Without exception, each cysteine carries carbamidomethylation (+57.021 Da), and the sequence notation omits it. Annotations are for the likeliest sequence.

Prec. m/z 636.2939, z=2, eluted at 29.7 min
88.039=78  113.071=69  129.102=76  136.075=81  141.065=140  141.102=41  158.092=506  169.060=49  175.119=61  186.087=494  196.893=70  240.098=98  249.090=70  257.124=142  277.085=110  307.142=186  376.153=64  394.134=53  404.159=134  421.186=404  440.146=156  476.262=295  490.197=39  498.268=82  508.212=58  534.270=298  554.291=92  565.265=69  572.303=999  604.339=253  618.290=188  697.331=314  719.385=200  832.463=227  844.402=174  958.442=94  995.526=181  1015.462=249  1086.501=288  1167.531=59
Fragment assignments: y1-H2O at 129.10, immonium Y at 136.08, a2 at 158.09, b2-NH3 at 169.06, b2 at 186.09, b3-NH3 at 240.10, b3 at 257.12, y2 at 307.14, y3-NH3 at 404.16, y3 at 421.19, y4 at 534.27, y5 at 697.33, y6 at 844.40, y7 at 958.44, y8 at 1015.46, y9 at 1086.50
ID: NAAGNFYINCK [confident, 99%]
PTMs: only the fixed ones | Calculated monoisotopic mass: 1270.5765 Da | Precursor error: -2.5 ppm | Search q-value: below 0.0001 | Source protein: Multifunctional fusion protein (SMACR_02805, A0A8S9A1V2) | Measured neutral mass: 1270.573 Da | Residues whose order the peaks leave open: N1-A2, C10-K11
Another precursor seems to contribute: M(ox)EYLDKPGFR, charge 2, m/z 636.31; its peaks: y1 at 175.12, b2 at 277.09, b3 at 440.15, y4 at 476.26, y6 at 719.39, y7 at 832.46, y8 at 995.53

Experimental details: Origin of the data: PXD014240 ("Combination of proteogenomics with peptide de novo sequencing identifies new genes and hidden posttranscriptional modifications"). Sample species: Sordaria macrospora. Proteins were digested with trypsin.